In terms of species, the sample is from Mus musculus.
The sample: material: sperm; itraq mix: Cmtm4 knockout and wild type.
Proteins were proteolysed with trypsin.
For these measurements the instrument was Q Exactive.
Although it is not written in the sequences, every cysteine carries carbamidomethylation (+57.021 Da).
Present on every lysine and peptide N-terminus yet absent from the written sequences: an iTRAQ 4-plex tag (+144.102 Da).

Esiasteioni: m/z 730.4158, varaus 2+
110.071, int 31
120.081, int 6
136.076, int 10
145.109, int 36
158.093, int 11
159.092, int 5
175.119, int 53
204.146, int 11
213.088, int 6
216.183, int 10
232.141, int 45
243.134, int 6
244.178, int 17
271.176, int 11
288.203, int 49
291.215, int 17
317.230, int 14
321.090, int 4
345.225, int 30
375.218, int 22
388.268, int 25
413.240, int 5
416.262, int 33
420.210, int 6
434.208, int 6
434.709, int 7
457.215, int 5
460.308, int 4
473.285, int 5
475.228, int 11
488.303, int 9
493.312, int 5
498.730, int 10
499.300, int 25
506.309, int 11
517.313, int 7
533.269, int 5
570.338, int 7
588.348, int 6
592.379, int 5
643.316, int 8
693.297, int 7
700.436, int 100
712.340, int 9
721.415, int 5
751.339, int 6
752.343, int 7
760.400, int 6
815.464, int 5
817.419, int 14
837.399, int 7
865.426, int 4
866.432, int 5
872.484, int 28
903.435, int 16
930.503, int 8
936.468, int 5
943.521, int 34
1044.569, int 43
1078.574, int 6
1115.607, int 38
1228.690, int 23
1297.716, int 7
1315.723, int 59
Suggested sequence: SLATAGDGLIELR [99%]
PTMs: only the fixed ones
Precursor mass error: +0.4 ppm
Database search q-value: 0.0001
Measured neutral mass: 1458.817 Da
Residues whose order the peaks leave open: I10-E11
Ions assigned: 175.119 y(1), 288.203 y(2), 700.436 y(6), 815.464 y(7), 872.484 y(8), 943.521 y(9), 1044.569 y(10), 1115.607 y(11), 1228.690 y(12), 232.141 b(1), 345.225 b(2), 416.262 b(3), 517.313 b(4), 588.348 b(5), 760.400 b(7), 817.419 b(8), 930.503 b(9), 158.093 y(1)-NH3, 271.176 y(2)-NH3, 499.300 b(4)-H2O, 570.338 b(5)-H2O, 204.146 a(1), 317.230 a(2), 388.268 a(3), 721.415 precursor-H2O(2+), 243.134 int. IE, 413.240 int. GLIE, 145.109 intact tag